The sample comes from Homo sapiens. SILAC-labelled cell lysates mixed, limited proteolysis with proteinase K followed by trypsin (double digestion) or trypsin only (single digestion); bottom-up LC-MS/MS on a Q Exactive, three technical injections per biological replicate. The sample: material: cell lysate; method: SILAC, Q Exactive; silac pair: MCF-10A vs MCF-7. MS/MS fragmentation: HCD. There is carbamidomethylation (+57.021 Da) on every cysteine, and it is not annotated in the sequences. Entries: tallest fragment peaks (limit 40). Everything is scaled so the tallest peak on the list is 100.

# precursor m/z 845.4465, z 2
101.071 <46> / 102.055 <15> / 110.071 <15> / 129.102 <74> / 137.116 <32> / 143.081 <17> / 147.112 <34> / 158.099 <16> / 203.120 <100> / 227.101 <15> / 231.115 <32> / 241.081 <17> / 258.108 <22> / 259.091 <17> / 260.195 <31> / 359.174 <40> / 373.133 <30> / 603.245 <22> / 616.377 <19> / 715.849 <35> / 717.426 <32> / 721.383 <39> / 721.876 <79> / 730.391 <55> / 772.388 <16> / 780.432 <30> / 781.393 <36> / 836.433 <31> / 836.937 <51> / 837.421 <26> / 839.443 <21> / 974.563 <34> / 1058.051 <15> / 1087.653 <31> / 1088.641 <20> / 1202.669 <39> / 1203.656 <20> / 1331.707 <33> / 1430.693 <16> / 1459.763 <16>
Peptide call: MVQEDLEKTRAELK
Posterior probability: 99%
Chemical formula: C71H124N20O25S; Theoretical neutral mass: 1688.8767 Da; Mass error: +1.0 ppm; Intensity explained: 77%; Bonds covered: 9 of 13; From protein: Moesin (MSN, P26038); Residues: 451-464
Fragment matches:
m/z 203.120: a2
m/z 721.876: y12-NH3²⁺
m/z 129.102: y1-H2O
m/z 730.391: y12²⁺
m/z 836.937: precursor-NH3²⁺
m/z 101.071: immonium Q
m/z 359.174: b3
m/z 1202.669: y10
m/z 721.383: y12-H2O²⁺
m/z 715.849: b12²⁺
m/z 974.563: y8
m/z 147.112: y1
m/z 1331.707: y11
m/z 717.426: y6
m/z 231.115: b2
m/z 836.433: precursor-H2O²⁺
m/z 260.195: y2
m/z 1087.653: y9
m/z 373.133: internal-QED
m/z 603.245: b5
m/z 258.108: internal-QE
m/z 616.377: y5
m/z 1430.693: b12
m/z 1459.763: y12
m/z 772.388: b13²⁺
m/z 102.055: immonium E